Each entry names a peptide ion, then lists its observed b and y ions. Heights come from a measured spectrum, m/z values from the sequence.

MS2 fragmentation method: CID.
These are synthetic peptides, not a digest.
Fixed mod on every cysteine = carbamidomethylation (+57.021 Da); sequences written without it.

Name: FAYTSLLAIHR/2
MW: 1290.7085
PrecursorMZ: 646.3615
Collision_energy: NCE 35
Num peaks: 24
219.113 8 b2
305.195 1 y5++
312.178 38 y2
382.176 10 b3
405.253 8 y7++
425.262 50 y3
455.777 14 y8++
483.224 14 b4
496.299 100 y4
537.309 94 y9++
559.306 2 b10++
570.256 5 b5
572.827 23 y10++
609.383 92 y5
683.340 13 b6
722.467 45 y6
796.424 16 b7
809.499 69 y7
867.461 17 b8
910.547 62 y8
980.545 12 b9
1073.610 25 y9
1117.604 20 b10
1144.647 5 y10

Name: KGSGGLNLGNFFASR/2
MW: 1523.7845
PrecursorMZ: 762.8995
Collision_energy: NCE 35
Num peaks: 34
262.151 4 y2
273.156 1 b3
330.177 1 b4
333.188 7 y3
364.208 1 b8++
387.199 2 b5
456.240 1 y8++
480.257 17 y4
500.283 11 b6
513.262 1 y9++
523.275 1 b11++
598.315 3 y11++
614.326 7 b7
626.825 2 y12++
627.325 18 y5
632.328 1 b13++
670.341 2 y13++
698.852 11 y14++
727.410 17 b8
741.368 19 y6
784.431 3 b9
798.389 100 y7
898.474 5 b10
911.473 48 y8
1025.516 56 y9
1045.542 6 b11
1138.600 10 y10
1192.611 6 b12
1195.622 11 y11
1252.643 12 y12
1263.648 5 b13
1339.675 12 y13
1350.680 5 b14
1396.697 35 y14

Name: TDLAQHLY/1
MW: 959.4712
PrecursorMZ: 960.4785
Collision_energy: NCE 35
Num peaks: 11
295.165 1 y2
330.166 1 b3
401.203 1 b4
432.224 14 y3
529.262 2 b5
560.283 3 y4
631.320 4 y5
666.321 37 b6
744.404 26 y6
779.405 100 b7
859.431 1 y7

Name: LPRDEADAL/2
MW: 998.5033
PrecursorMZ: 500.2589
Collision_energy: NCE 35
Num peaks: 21
203.139 15 y2
211.144 1 b2
241.640 1 b4++
306.161 1 b5++
318.166 3 y3
341.680 2 b6++
367.245 3 b3
389.203 1 y4
395.190 1 y7++
399.193 22 b7++
434.712 100 b8++
443.717 10 y8++
482.272 17 b4
518.246 1 y5
611.315 6 b5
633.273 1 y6
682.352 17 b6
789.374 2 y7
797.379 39 b7
868.416 61 b8
886.427 10 y8

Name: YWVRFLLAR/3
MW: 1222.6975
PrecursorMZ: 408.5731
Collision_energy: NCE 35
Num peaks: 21
175.119 2 y1
180.124 1 y3++
236.666 1 y4++
246.156 3 y2
303.163 4 b4++
310.200 1 y5++
350.150 22 b2
359.240 15 y3
376.698 2 b5++
388.250 9 y6++
433.240 6 b6++
437.785 100 y7++
449.218 1 b3
472.324 2 y4
489.782 2 b7++
525.300 1 b8++
530.824 45 y8++
605.319 8 b4
619.393 2 y5
752.388 1 b5
865.472 1 b6